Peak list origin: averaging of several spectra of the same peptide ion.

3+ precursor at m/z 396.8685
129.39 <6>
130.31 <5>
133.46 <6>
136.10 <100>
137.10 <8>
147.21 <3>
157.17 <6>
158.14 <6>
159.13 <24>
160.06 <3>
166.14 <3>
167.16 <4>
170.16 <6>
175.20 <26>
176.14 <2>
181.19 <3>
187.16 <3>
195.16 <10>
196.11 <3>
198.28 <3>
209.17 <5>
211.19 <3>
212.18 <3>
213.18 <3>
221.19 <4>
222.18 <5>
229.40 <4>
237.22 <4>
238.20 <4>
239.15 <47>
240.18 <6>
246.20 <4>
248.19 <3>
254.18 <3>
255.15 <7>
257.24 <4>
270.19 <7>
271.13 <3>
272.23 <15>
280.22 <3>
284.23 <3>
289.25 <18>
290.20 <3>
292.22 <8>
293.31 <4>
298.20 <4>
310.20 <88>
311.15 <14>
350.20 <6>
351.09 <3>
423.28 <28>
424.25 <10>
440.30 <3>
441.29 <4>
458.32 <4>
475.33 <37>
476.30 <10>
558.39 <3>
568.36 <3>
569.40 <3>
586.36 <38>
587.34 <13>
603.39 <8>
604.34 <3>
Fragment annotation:
136.10: imm Y
159.13: imm W
175.20: y1
211.19: a2
221.19: b2-H2O
239.15: b2
272.23: y2-NH3
289.25: y2
292.22: b3-H2O
310.20: b3
423.28: b4
424.25: b4 13C
475.33: y3
476.30: y3 13C
586.36: b5
587.34: b5 13C
603.39: y4
604.34: y4 13C
Putative peptide: THAIYQWNR
Assignment confidence: very high, 99%
Alternative assignments: none
Theoretical neutral mass: 1187.5836 Da | Explained intensity: 70% | Stretches of unproven order: T1-H2

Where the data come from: This one is from Zea mays. Fragmentation was carried out by HCD. Fragments were measured at unit resolution, so match them within 0.5 m/z.